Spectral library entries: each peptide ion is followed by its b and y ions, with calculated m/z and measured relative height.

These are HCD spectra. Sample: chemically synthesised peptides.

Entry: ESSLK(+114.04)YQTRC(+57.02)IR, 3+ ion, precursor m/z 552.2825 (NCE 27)
175.119;20 "y(1)"
217.082;50 "b(2)"
302.671;10 "y(4)²⁺"
304.114;20 "b(3)"
353.195;60 "y(5)²⁺"
417.224;130 "y(6)²⁺"
448.234;10 "y(3)"
498.756;1000 "y(7)²⁺"
619.825;920 "y(8)²⁺"
659.336;10 "b(5)"
676.367;290 "y(9)²⁺"
719.883;610 "y(10)²⁺"
763.399;170 "y(11)²⁺"

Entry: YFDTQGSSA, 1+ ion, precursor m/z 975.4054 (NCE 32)
177.087;150 "y(2)"
264.119;30 "y(3)"
311.139;970 "b(2)"
426.166;1000 "b(3)"
449.199;220 "y(5)"
527.214;470 "b(4)"
550.247;80 "y(6)"
655.272;120 "b(5)"
712.294;100 "b(6)"
799.326;50 "b(7)"

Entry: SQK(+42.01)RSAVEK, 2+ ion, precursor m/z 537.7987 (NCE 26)
147.113;570 "y(1)"
216.098;150 "b(2)"
276.155;450 "y(2)"
350.690;40 "b(6)²⁺"
375.224;50 "y(3)"
400.225;110 "b(7)²⁺"
464.746;190 "b(8)²⁺"
494.283;40 "y(8)²⁺"
533.293;60 "y(5)"
542.305;50 "b(4)"
700.374;230 "b(6)"
799.442;840 "b(7)"
859.500;180 "y(7)"
928.485;1000 "b(8)"

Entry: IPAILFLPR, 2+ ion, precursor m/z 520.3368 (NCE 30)
211.144;130 "b(2)"
272.172;60 "y(2)"
282.181;360 "b(3)"
379.750;20 "y(6)²⁺"
385.256;100 "y(3)"
395.265;200 "b(4)"
463.795;1000 "y(8)²⁺"
508.349;40 "b(5)"
532.324;350 "y(4)"
645.408;440 "y(5)"
655.418;30 "b(6)"
758.492;250 "y(6)"
829.529;360 "y(7)"
926.582;150 "y(8)"

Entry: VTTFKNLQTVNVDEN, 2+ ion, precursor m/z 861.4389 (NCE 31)
133.061;1000 "y(1)"
201.123;516 "b(2)"
262.103;328 "y(2)"
377.130;656 "y(3)"
476.199;234 "y(4)"
517.287;219 "b(9)²⁺"
590.242;391 "y(5)"
623.843;141 "b(11)²⁺"
673.377;422 "b(12)²⁺"
691.377;219 "b(6)"
804.461;547 "b(7)"
932.520;578 "b(8)"
1033.568;344 "b(9)"
1132.636;344 "b(10)"
1246.679;406 "b(11)"

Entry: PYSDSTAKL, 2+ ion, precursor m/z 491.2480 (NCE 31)
132.102;100 "y(1)"
260.197;510 "y(2)"
261.123;390 "b(2)"
331.234;250 "y(3)"
348.155;150 "b(3)"
432.282;80 "y(4)"
463.182;390 "b(4)"
519.314;250 "y(5)"
550.214;80 "b(5)"
634.341;90 "y(6)"
651.262;70 "b(6)"
721.373;1000 "y(7)"
884.436;790 "y(8)"

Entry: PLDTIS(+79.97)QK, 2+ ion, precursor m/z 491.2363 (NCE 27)
147.113;420 "y(1)"
211.144;1000 "b(2)"
275.171;100 "y(2)"
326.171;490 "b(3)"
427.219;200 "b(4)"
540.303;80 "b(5)"
656.302;180 "y(5)"
771.328;750 "y(6)"
884.412;370 "y(7)"

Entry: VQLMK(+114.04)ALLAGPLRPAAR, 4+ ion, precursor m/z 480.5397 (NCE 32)
175.119;60 "y(1)"
228.134;300 "b(2)"
341.218;140 "b(3)"
342.219;30 "y(6)²⁺"
390.746;80 "y(7)²⁺"
414.246;80 "y(4)"
419.256;370 "y(8)²⁺"
454.775;1000 "y(9)²⁺"
472.259;30 "b(4)"
483.300;50 "y(13)³⁺"
511.317;1000 "y(10)²⁺"
526.980;90 "y(14)³⁺"
564.675;40 "y(15)³⁺"
567.859;420 "y(11)²⁺"
603.378;540 "y(12)²⁺"
714.397;20 "b(5)"
724.446;190 "y(13)²⁺"
785.434;40 "b(6)"
789.967;70 "y(14)²⁺"
898.518;30 "b(7)"

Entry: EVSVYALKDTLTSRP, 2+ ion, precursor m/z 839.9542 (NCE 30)
229.118;294 "b(2)"
316.150;471 "b(3)"
415.219;294 "b(4)"
551.317;177 "y(10)²⁺"
578.282;235 "b(5)"
632.848;647 "y(11)²⁺"
682.383;235 "y(12)²⁺"
725.899;1000 "y(13)²⁺"
775.433;177 "y(14)²⁺"
1101.626;941 "y(10)"
1264.690;941 "y(11)"
1363.758;118 "y(12)"
1450.790;235 "y(13)"

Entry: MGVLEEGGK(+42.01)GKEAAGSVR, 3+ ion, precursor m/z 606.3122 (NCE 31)
175.119;40 "y(1)"
189.069;330 "b(2)"
288.138;350 "b(3)"
361.219;10 "y(3)"
401.222;30 "b(4)"
409.230;10 "y(8)²⁺"
418.241;70 "y(4)"
437.741;20 "y(9)²⁺"
489.278;70 "y(5)"
522.793;40 "y(10)²⁺"
530.264;20 "b(5)"
551.304;90 "y(11)²⁺"
560.315;110 "y(6)"
579.815;380 "y(12)²⁺"
644.336;500 "y(13)²⁺"
689.358;140 "y(7)"
700.348;100 "b(14)²⁺"
708.857;790 "y(14)²⁺"
765.400;1000 "y(15)²⁺"
814.934;130 "y(16)²⁺"
817.453;40 "y(8)"
843.444;440 "y(17)²⁺"
874.474;180 "y(9)"
1044.580;20 "y(10)"
1101.601;20 "y(11)"
1158.623;60 "y(12)"
1287.665;30 "y(13)"
1416.708;10 "y(14)"

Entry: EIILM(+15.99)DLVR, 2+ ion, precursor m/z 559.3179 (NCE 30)
175.119;160 "y(1)"
243.134;480 "b(2)"
274.187;100 "y(2)"
325.171;30 "y(5)²⁺"
356.218;110 "b(3)"
381.713;330 "y(6)²⁺"
387.271;120 "y(3)"
438.255;240 "y(7)²⁺"
469.302;10 "b(4)"
502.298;400 "y(4)"
649.334;870 "y(5)"
762.418;1000 "y(6)"
875.502;690 "y(7)"

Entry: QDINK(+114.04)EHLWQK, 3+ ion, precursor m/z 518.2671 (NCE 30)
147.113;470 "y(1)"
244.093;150 "b(2)"
275.171;170 "y(2)"
356.200;190 "y(5)²⁺"
357.182;90 "b(5)²⁺"
420.722;160 "y(6)²⁺"
461.251;470 "y(3)"
471.220;30 "b(4)"
541.791;450 "y(7)²⁺"
546.775;80 "b(8)²⁺"
574.335;350 "y(4)"
598.812;1000 "y(8)²⁺"
639.815;90 "b(9)²⁺"
655.354;370 "y(9)²⁺"
703.844;160 "b(10)²⁺"
712.868;290 "y(10)²⁺"
713.358;240 "b(5)"
840.436;190 "y(6)"
1082.574;30 "y(7)"
1196.617;30 "y(8)"
1278.623;20 "b(9)"

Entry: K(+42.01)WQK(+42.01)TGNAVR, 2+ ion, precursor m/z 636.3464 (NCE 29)
175.119;120 "y(1)"
274.187;60 "y(2)"
345.224;60 "y(3)"
357.192;490 "b(2)"
458.254;60 "y(8)²⁺"
459.267;30 "y(4)"
485.251;180 "b(3)"
516.289;260 "y(5)"
551.294;100 "y(9)²⁺"
617.337;500 "y(6)"
655.356;80 "b(4)"
756.404;20 "b(5)"
787.442;530 "y(7)"
915.501;1000 "y(8)"
927.468;10 "b(7)"
998.505;20 "b(8)"
1101.580;200 "y(9)"